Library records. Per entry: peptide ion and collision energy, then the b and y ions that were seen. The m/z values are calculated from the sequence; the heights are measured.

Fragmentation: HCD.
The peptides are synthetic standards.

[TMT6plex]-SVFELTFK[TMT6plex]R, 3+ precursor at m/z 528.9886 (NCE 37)
m/z=175.119 intensity=38 label=y1; m/z=266.692 intensity=2 label=y2^2;
m/z=317.202 intensity=13 label=b1; m/z=340.226 intensity=4 label=y3^2;
m/z=390.750 intensity=4 label=y4^2; m/z=416.271 intensity=29 label=b2;
m/z=447.292 intensity=57 label=y5^2; m/z=511.813 intensity=3 label=y6^2;
m/z=563.339 intensity=37 label=b3; m/z=585.348 intensity=14 label=y7^2;
m/z=634.882 intensity=14 label=y8^2; m/z=679.445 intensity=6 label=y3;
m/z=692.382 intensity=100 label=b4; m/z=705.924 intensity=41 label=b8^2;
m/z=780.493 intensity=8 label=y4; m/z=805.466 intensity=22 label=b5;
m/z=893.577 intensity=6 label=y5; m/z=906.513 intensity=9 label=b6;
m/z=1022.620 intensity=5 label=y6; m/z=1053.582 intensity=2 label=b7;
m/z=1169.688 intensity=5 label=y7

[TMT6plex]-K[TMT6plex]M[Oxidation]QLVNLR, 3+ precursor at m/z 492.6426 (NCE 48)
m/z=175.119 intensity=100 label=y1; m/z=288.203 intensity=10 label=y2;
m/z=294.218 intensity=15 label=b1^2; m/z=367.735 intensity=4 label=b2^2;
m/z=402.246 intensity=13 label=y3; m/z=431.765 intensity=12 label=b3^2;
m/z=488.307 intensity=5 label=b4^2; m/z=501.314 intensity=15 label=y4;
m/z=537.841 intensity=1 label=b5^2; m/z=614.398 intensity=12 label=y5;
m/z=742.457 intensity=8 label=y6

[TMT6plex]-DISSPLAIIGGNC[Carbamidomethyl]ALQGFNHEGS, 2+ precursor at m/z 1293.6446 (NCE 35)
m/z=345.197 intensity=58 label=b1; m/z=429.173 intensity=36 label=y4;
m/z=458.281 intensity=31 label=b2; m/z=543.216 intensity=19 label=y5;
m/z=545.313 intensity=39 label=b3; m/z=632.345 intensity=69 label=b4;
m/z=690.284 intensity=6 label=y6; m/z=747.306 intensity=29 label=y7;
m/z=842.482 intensity=45 label=b6; m/z=875.364 intensity=6 label=y8;
m/z=913.519 intensity=100 label=b7; m/z=988.448 intensity=8 label=y9;
m/z=1026.603 intensity=77 label=b8; m/z=1059.485 intensity=3 label=y10;
m/z=1139.687 intensity=41 label=b9; m/z=1148.091 intensity=6 label=b20^2;
m/z=1196.709 intensity=11 label=b10; m/z=1212.613 intensity=9 label=b21^2;
m/z=1241.123 intensity=5 label=b22^2; m/z=1253.730 intensity=5 label=b11;
m/z=1367.773 intensity=6 label=b12; m/z=1390.580 intensity=6 label=y13;
m/z=1447.602 intensity=20 label=y14; m/z=1527.804 intensity=4 label=b13;
m/z=1560.686 intensity=8 label=y15; m/z=1598.841 intensity=6 label=b14;
m/z=1673.770 intensity=4 label=y16; m/z=1711.925 intensity=5 label=b15;
m/z=1744.807 intensity=3 label=y17

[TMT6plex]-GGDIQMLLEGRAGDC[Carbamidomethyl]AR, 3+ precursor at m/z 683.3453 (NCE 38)
m/z=175.119 intensity=47 label=y1; m/z=246.156 intensity=6 label=y2;
m/z=287.192 intensity=4 label=b1; m/z=344.213 intensity=3 label=b2;
m/z=403.190 intensity=2 label=y7^2; m/z=406.187 intensity=100 label=y3;
m/z=431.701 intensity=59 label=y8^2; m/z=459.240 intensity=74 label=b3;
m/z=496.222 intensity=3 label=y9^2; m/z=521.214 intensity=4 label=y4;
m/z=552.764 intensity=2 label=y10^2; m/z=572.324 intensity=35 label=b4;
m/z=578.235 intensity=14 label=y5; m/z=609.306 intensity=3 label=y11^2;
m/z=649.272 intensity=24 label=y6; m/z=674.827 intensity=3 label=y12^2;
m/z=700.383 intensity=85 label=b5; m/z=738.856 intensity=5 label=y13^2;
m/z=795.398 intensity=48 label=y14^2; m/z=821.925 intensity=71 label=b14^2;
m/z=831.423 intensity=45 label=b6; m/z=862.395 intensity=3 label=y8;
m/z=881.422 intensity=5 label=y16^2; m/z=901.940 intensity=8 label=b15^2;
m/z=937.459 intensity=14 label=b16^2; m/z=944.507 intensity=19 label=b7;
m/z=1057.591 intensity=5 label=b8; m/z=1186.634 intensity=6 label=b9

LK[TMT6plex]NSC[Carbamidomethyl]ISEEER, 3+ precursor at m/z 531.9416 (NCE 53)
m/z=175.119 intensity=100 label=y1; m/z=293.200 intensity=2 label=b3^2;
m/z=304.162 intensity=68 label=y2; m/z=336.716 intensity=4 label=b4^2;
m/z=433.204 intensity=24 label=y3; m/z=471.349 intensity=68 label=b2;
m/z=562.247 intensity=9 label=y4; m/z=585.392 intensity=19 label=b3;
m/z=649.279 intensity=56 label=y5; m/z=672.424 intensity=7 label=b4;
m/z=762.363 intensity=19 label=y6; m/z=922.393 intensity=4 label=y7

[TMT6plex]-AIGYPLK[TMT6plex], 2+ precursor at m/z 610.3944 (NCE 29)
m/z=301.207 intensity=44 label=b1; m/z=376.276 intensity=24 label=y1;
m/z=414.291 intensity=44 label=b2; m/z=471.313 intensity=24 label=b3;
m/z=489.360 intensity=4 label=y2; m/z=586.413 intensity=100 label=y3;
m/z=634.376 intensity=78 label=b4; m/z=749.476 intensity=13 label=y4;
m/z=806.497 intensity=52 label=y5; m/z=844.513 intensity=11 label=b6;
m/z=919.581 intensity=31 label=y6

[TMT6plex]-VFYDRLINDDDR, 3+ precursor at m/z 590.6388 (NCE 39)
m/z=175.119 intensity=88 label=y1; m/z=290.146 intensity=100 label=y2;
m/z=329.239 intensity=29 label=b1; m/z=405.173 intensity=24 label=y3;
m/z=455.753 intensity=15 label=b5^2; m/z=476.307 intensity=29 label=b2;
m/z=508.760 intensity=12 label=y8^2; m/z=512.295 intensity=4 label=b6^2;
m/z=520.200 intensity=5 label=y4; m/z=568.837 intensity=3 label=b7^2;
m/z=625.858 intensity=6 label=b8^2; m/z=634.243 intensity=20 label=y5;
m/z=639.370 intensity=15 label=b3; m/z=683.372 intensity=14 label=b9^2;
m/z=721.339 intensity=3 label=y11^2; m/z=740.885 intensity=16 label=b10^2;
m/z=747.327 intensity=16 label=y6; m/z=754.397 intensity=26 label=b4;
m/z=798.399 intensity=7 label=b11^2; m/z=860.411 intensity=14 label=y7;
m/z=1441.671 intensity=3 label=y11

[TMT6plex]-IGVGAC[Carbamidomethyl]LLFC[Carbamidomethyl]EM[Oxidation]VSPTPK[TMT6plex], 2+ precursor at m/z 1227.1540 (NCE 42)
m/z=343.254 intensity=23 label=b1; m/z=376.276 intensity=18 label=y1;
m/z=400.276 intensity=30 label=b2; m/z=473.328 intensity=100 label=y2;
m/z=499.344 intensity=17 label=b3; m/z=556.366 intensity=20 label=b4;
m/z=574.376 intensity=3 label=y3; m/z=627.403 intensity=20 label=b5;
m/z=671.429 intensity=17 label=y4; m/z=758.461 intensity=12 label=y5;
m/z=787.433 intensity=28 label=b6; m/z=857.529 intensity=2 label=y6;
m/z=900.517 intensity=20 label=b7; m/z=1013.602 intensity=14 label=b8;
m/z=1160.670 intensity=4 label=b9; m/z=1320.701 intensity=2 label=b10;
m/z=1449.743 intensity=2 label=b11

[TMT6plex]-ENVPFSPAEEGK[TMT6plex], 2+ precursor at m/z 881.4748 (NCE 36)
m/z=359.213 intensity=28 label=b1; m/z=376.276 intensity=13 label=y1;
m/z=430.240 intensity=1 label=y6^2; m/z=433.297 intensity=30 label=y2;
m/z=473.256 intensity=83 label=b2; m/z=473.756 intensity=1 label=y7^2;
m/z=562.340 intensity=19 label=y3; m/z=572.324 intensity=75 label=b3;
m/z=595.816 intensity=2 label=y9^2; m/z=669.377 intensity=5 label=b4;
m/z=691.382 intensity=10 label=y4; m/z=762.419 intensity=5 label=y5;
m/z=816.445 intensity=14 label=b5; m/z=859.472 intensity=56 label=y6;
m/z=903.477 intensity=17 label=b6; m/z=946.504 intensity=24 label=y7;
m/z=1071.567 intensity=3 label=b8; m/z=1093.573 intensity=8 label=y8;
m/z=1190.625 intensity=100 label=y9; m/z=1200.610 intensity=5 label=b9;
m/z=1289.694 intensity=5 label=y10; m/z=1329.652 intensity=4 label=b10;
m/z=1403.737 intensity=6 label=y11

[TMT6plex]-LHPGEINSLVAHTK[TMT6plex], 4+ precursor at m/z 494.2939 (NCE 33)
m/z=240.660 intensity=6 label=b2^2; m/z=289.187 intensity=3 label=b3^2;
m/z=307.695 intensity=21 label=y3^2; m/z=317.697 intensity=13 label=b4^2;
m/z=343.213 intensity=8 label=y4^2; m/z=343.254 intensity=31 label=b1;
m/z=376.276 intensity=66 label=y1; m/z=382.219 intensity=27 label=b5^2;
m/z=392.748 intensity=5 label=y5^2; m/z=438.761 intensity=12 label=b6^2;
m/z=449.290 intensity=3 label=y6^2; m/z=477.323 intensity=58 label=y2;
m/z=480.313 intensity=100 label=b2; m/z=492.806 intensity=8 label=y7^2;
m/z=495.782 intensity=26 label=b7^2; m/z=498.954 intensity=40 label=y12^3;
m/z=499.951 intensity=4 label=b12^3; m/z=539.298 intensity=40 label=b8^2;
m/z=549.827 intensity=19 label=y8^2; m/z=595.840 intensity=10 label=b9^2;
m/z=606.369 intensity=13 label=y9^2; m/z=614.382 intensity=26 label=y3;
m/z=645.374 intensity=8 label=b10^2; m/z=670.890 intensity=8 label=y10^2;
m/z=685.419 intensity=21 label=y4; m/z=699.401 intensity=17 label=y11^2;
m/z=747.927 intensity=3 label=y12^2; m/z=763.430 intensity=5 label=b5;
m/z=784.488 intensity=6 label=y5

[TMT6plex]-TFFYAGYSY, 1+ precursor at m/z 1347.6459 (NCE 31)
m/z=269.113 intensity=3 label=y2; m/z=331.218 intensity=30 label=b1;
m/z=478.286 intensity=52 label=b2; m/z=625.355 intensity=100 label=b3;
m/z=788.418 intensity=93 label=b4; m/z=859.455 intensity=60 label=b5;
m/z=916.477 intensity=65 label=b6; m/z=1079.540 intensity=34 label=b7;
m/z=1166.572 intensity=15 label=b8

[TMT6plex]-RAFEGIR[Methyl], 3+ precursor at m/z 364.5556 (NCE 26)
m/z=180.124 intensity=2 label=y3^2; m/z=189.135 intensity=51 label=y1;
m/z=193.639 intensity=18 label=b1^2; m/z=229.158 intensity=4 label=b2^2;
m/z=302.219 intensity=8 label=y2; m/z=302.692 intensity=3 label=b3^2;
m/z=359.240 intensity=100 label=y3; m/z=367.213 intensity=23 label=b4^2;
m/z=395.724 intensity=36 label=b5^2; m/z=452.266 intensity=33 label=b6^2;
m/z=488.283 intensity=51 label=y4; m/z=635.351 intensity=14 label=y5;
m/z=706.388 intensity=9 label=y6; m/z=790.441 intensity=8 label=b5

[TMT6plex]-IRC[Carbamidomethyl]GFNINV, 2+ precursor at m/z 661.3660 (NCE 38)
m/z=118.086 intensity=3 label=y1; m/z=232.129 intensity=15 label=y2;
m/z=343.254 intensity=9 label=b1; m/z=345.213 intensity=1 label=y3;
m/z=358.707 intensity=2 label=b4^2; m/z=432.242 intensity=8 label=b5^2;
m/z=489.263 intensity=100 label=b6^2; m/z=499.355 intensity=3 label=b2;
m/z=545.805 intensity=25 label=b7^2; m/z=602.827 intensity=52 label=b8^2;
m/z=716.407 intensity=2 label=b4; m/z=863.476 intensity=4 label=b5;
m/z=977.519 intensity=26 label=b6; m/z=979.478 intensity=2 label=y8;
m/z=1090.603 intensity=4 label=b7; m/z=1204.646 intensity=2 label=b8

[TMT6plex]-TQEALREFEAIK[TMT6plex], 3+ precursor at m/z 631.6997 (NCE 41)
m/z=331.218 intensity=21 label=b1; m/z=376.276 intensity=100 label=y1;
m/z=459.276 intensity=25 label=b2; m/z=464.774 intensity=19 label=b6^2;
m/z=489.360 intensity=48 label=y2; m/z=529.296 intensity=10 label=b7^2;
m/z=560.397 intensity=61 label=y3; m/z=561.329 intensity=5 label=y7^2;
m/z=588.319 intensity=74 label=b3; m/z=602.830 intensity=6 label=b8^2;
m/z=617.871 intensity=4 label=y8^2; m/z=659.356 intensity=74 label=b4;
m/z=667.351 intensity=42 label=b9^2; m/z=689.440 intensity=38 label=y4;
m/z=702.870 intensity=31 label=b10^2; m/z=717.911 intensity=9 label=y10^2;
m/z=759.412 intensity=14 label=b11^2; m/z=772.440 intensity=36 label=b5;
m/z=781.941 intensity=17 label=y11^2; m/z=836.508 intensity=31 label=y5;
m/z=965.551 intensity=25 label=y6; m/z=1333.695 intensity=12 label=b9;
m/z=1404.732 intensity=8 label=b10; m/z=1517.816 intensity=6 label=b11